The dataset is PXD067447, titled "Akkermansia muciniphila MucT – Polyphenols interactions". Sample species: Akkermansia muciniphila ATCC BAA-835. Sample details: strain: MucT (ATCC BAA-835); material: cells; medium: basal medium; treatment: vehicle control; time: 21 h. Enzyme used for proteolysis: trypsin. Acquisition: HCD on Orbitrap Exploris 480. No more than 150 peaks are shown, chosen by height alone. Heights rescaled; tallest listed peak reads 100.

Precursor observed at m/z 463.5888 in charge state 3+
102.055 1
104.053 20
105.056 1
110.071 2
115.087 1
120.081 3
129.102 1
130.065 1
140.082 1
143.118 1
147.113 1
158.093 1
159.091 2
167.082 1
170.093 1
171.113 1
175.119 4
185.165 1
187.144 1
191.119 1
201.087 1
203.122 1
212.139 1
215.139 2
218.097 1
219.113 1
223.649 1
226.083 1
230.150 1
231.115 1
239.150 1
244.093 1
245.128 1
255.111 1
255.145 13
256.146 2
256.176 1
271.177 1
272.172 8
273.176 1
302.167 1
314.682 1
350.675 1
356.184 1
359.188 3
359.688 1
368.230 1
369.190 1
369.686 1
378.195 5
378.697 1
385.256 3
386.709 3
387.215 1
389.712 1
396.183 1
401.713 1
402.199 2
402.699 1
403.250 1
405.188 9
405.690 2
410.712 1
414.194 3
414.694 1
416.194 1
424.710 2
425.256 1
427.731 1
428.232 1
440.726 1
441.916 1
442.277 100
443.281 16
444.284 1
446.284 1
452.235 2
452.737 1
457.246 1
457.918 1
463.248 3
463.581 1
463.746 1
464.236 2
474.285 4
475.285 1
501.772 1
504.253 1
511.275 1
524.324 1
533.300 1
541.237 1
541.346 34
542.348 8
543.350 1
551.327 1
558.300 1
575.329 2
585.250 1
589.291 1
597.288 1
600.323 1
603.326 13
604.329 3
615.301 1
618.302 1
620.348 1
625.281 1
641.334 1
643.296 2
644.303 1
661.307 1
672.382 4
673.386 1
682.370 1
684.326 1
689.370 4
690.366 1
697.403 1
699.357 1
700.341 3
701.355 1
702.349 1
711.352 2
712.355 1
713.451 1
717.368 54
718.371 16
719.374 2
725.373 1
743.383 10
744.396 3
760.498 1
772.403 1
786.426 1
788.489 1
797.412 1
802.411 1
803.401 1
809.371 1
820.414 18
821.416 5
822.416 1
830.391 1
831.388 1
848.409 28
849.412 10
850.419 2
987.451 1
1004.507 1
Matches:
* VRFAENMVGLPR (very high)
Formula: C61H101N19O16S
Calculated monoisotopic mass: 1387.7394 Da
Precursor error: +3.7 ppm
Share of listed intensity explained: 80%
Bonds covered: 10 of 11
Precursor neutral mass: 1387.745 Da
Termini: one end was not made by the enzyme
Ions assigned: immonium E = 102.055, immonium M = 104.053, immonium M iso1 = 105.056, b2-NH3++ = 120.081, GL-CO internal = 143.118, y1-NH3 = 158.093, GL internal = 171.113, y1 = 175.119, FA-CO internal = 191.119, AE internal = 201.087, MV-CO internal = 203.122, FA internal = 219.113, EN-H2O internal = 226.083, MV internal = 231.115, b2-NH3 = 239.150, EN internal = 244.093, y2-NH3 = 255.145, y2-NH3 iso1 = 256.146, b2 = 256.176, y5++ = 271.177, y2 = 272.172, y2 iso1 = 273.176, b5++ = 302.167, b6-NH3++ = 350.675, b6++ = 359.188, b6++ iso1 = 359.688, y3-NH3 = 368.230, y3 = 385.256, b3 = 403.250, b7-NH3++ = 416.194, b7++ = 424.710, y4-NH3 = 425.256, y4 = 442.277, y4 iso1 = 443.281, y4 iso2 = 444.284, a4 = 446.284, b4 = 474.285, b4 iso1 = 475.285, RFAE internal = 504.253, y5-NH3 = 524.324, y5 = 541.346, y5 iso1 = 542.348, y5 iso2 = 543.350, a5 = 575.329, b5 = 603.326, b5 iso1 = 604.329, y6 = 672.382, y6 iso1 = 673.386, a6 = 689.370, b6-H2O = 699.357, b6-NH3 = 700.341, b6 = 717.368, b6 iso1 = 718.371, b6 iso2 = 719.374, y7 = 786.426, a7 = 820.414, a7 iso1 = 821.416, a7 iso2 = 822.416, b7-H2O = 830.391, b7-NH3 = 831.388, b7 = 848.409, b7 iso1 = 849.412, b7 iso2 = 850.419, b9 = 1004.507